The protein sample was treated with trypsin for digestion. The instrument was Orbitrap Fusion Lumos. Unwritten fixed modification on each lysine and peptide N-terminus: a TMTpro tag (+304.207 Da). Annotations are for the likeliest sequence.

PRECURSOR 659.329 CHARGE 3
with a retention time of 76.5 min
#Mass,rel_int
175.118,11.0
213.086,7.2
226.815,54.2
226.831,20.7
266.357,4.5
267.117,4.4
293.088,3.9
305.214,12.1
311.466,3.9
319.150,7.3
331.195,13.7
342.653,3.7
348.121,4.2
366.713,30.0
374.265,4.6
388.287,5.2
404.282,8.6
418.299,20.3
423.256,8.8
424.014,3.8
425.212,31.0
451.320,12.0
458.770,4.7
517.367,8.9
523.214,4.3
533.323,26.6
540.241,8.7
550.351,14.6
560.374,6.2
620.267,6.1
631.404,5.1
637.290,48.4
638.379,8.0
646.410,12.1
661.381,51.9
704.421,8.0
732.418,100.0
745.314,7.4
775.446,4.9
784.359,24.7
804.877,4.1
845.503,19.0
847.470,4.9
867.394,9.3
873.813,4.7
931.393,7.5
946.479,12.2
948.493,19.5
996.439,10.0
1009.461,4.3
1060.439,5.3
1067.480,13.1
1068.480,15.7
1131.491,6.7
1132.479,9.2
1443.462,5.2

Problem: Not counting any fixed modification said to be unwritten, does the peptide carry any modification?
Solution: Yes, oxidation on M8.

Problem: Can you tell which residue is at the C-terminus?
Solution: That is arginine (R).

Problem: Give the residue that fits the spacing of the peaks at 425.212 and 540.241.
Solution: The observed gap, 115.029, agrees with the residue mass of aspartate (D), 115.027.

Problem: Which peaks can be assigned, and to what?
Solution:
y1	175.118
y3	425.212
y4	540.241
y5	637.290
y5++	319.150
y6	784.359
y7	931.393
y8	1060.439
b1	418.299
b2	533.323
b3	661.381
b4	732.418
b5	845.503
y4-NH3	523.214
y5-NH3	620.267
y7-CH4SO	867.394
y8-CH4SO	996.439
y9-CH4SO	1067.480
a4	704.421
internal PD	213.086
internal AEM[+15.9949]	348.121
intact tag	305.214
y9-CH4SO isotope	1068.480

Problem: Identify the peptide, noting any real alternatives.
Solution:
* LDQALAEM[+15.9949]FPDYSR (almost certain)